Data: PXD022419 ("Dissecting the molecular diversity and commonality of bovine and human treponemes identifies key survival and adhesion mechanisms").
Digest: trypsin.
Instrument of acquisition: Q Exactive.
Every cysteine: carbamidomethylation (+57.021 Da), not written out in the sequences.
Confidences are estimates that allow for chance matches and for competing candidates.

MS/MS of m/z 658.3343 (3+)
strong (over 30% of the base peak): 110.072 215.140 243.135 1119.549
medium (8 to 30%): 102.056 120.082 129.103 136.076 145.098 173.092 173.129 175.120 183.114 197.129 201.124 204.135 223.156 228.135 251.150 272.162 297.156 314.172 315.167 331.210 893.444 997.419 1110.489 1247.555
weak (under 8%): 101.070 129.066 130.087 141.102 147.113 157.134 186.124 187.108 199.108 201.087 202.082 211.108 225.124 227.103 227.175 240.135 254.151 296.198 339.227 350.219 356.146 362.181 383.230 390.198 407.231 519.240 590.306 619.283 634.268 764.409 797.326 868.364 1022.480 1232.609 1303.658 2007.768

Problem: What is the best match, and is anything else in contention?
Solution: ELVTAVLHLEAYDEGEGK
Match confidence: 99%

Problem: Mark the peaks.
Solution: 147.113 = y(1), 204.135 = y(2), 390.198 = y(4), 519.240 = y(5), 634.268 = y(6), 797.326 = y(7), 868.364 = y(8), 997.419 = y(9), 1110.489 = y(10), 1247.555 = y(11), 243.135 = b(2), 129.103 = y(1)-H2O, 130.087 = y(1)-NH3, 186.124 = y(2)-H2O, 187.108 = y(2)-NH3, 315.167 = y(3)-H2O, 225.124 = b(2)-H2O, 102.056 = a(1), 215.140 = a(2), 254.151 = VTA-H2O internal, 272.162 = VTA internal, 314.172 = LEA internal, 350.219 = VLH internal, 110.072 = imm H, 136.076 = imm Y

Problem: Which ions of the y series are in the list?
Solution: y1, y2, y4, y5, y6, y7, y8, y9, y10 and y11.

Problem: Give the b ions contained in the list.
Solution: b2.

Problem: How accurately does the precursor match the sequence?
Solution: That is an error of +1.1 ppm, since the calculated m/z is 658.3336.

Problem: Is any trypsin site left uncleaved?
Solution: Count: 0.